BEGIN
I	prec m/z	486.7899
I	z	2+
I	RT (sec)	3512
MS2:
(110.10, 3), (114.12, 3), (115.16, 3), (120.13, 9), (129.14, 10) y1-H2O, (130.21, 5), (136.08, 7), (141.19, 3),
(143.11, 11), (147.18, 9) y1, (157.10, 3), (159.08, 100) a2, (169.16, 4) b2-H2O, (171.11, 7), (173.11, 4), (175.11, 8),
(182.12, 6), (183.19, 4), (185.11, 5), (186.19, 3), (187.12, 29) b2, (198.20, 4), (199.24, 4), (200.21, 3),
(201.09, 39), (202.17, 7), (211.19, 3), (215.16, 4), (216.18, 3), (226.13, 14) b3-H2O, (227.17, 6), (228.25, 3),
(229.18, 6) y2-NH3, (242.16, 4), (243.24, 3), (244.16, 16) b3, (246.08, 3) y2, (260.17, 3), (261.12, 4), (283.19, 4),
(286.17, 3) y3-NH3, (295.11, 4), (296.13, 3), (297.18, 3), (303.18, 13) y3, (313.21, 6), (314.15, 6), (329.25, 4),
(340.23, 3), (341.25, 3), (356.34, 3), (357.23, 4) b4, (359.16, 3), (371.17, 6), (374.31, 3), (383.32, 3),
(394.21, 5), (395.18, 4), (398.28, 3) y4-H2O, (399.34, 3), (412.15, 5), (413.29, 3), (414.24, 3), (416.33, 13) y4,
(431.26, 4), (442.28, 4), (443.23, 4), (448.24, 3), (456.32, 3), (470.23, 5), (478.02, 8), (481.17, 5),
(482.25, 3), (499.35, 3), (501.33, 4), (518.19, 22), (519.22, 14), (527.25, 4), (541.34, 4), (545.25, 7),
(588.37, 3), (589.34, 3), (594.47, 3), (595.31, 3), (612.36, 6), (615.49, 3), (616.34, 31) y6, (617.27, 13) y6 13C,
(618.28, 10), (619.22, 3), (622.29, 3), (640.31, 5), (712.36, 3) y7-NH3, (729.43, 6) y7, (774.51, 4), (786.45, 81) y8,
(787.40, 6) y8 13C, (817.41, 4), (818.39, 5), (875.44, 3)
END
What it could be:
1) SVGIAELGVK: 0.99
Molecular formula: C43H77N11O14
Calculated mass: 971.5651 Da
Explained intensity: 48%
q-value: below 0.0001
From protein: Putative radical SAM superfamily protein 1 (SPN3US_0163, G5DEQ6)
Protein positions: 163-172
Precursor neutral mass: 971.565 Da

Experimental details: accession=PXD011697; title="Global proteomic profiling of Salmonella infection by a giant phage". In terms of species, the sample is from Salmonella phage SPN3US. Sample details: material: cells; medium: M9CA medium with glucose. Proteins were subjected to digestion with trypsin. Mass spectrometer used: Orbitrap Fusion Lumos. Expect fragment mass errors of up to 0.5 m/z.